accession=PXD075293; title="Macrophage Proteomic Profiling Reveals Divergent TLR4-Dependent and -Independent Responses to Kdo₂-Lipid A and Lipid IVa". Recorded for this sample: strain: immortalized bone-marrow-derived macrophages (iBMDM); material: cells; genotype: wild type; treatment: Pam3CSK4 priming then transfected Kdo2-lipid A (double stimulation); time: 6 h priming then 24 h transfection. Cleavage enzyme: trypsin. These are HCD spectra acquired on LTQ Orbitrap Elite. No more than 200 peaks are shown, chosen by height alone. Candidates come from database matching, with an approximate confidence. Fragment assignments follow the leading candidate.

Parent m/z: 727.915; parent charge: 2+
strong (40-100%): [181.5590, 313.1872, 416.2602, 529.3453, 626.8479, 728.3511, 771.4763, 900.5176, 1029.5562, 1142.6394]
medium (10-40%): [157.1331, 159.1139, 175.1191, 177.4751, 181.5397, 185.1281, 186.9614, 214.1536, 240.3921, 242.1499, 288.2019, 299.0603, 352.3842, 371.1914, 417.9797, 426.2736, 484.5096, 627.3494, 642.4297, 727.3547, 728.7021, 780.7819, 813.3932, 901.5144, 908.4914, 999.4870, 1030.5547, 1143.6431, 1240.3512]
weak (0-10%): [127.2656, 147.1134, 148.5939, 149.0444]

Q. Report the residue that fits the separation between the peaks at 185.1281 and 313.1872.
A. A gap of 128.0591 fits glutamine (Q), residue mass 128.0586.

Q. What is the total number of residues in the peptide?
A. It has 12 residues.

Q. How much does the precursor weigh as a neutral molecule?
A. 1453.815 Da. Working: subtract the proton mass 1.00728 from the m/z, then multiply by 2.

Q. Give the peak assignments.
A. 175.12: y1 | 288.20: y2 | 416.26: y3 | 529.35: y4 | 642.43: y5 | 771.48: y6 | 900.52: y7 | 1029.56: y8 | 1142.64: y9 | 185.13: b2 | 313.19: b3 | 426.27: b4 | 813.39: b7 | 626.85: y10-H2O 2+ | 157.13: a2 | 214.15: LQ-CO internal | 242.15: LQ internal | 371.19: QLE internal | 627.35: y10-H2O 2+ iso1 | 901.51: y7 iso1 | 1030.55: y8 iso1 | 1143.64: y9 iso1

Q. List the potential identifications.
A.
1. ALQLEEELIQLR, probability 0.99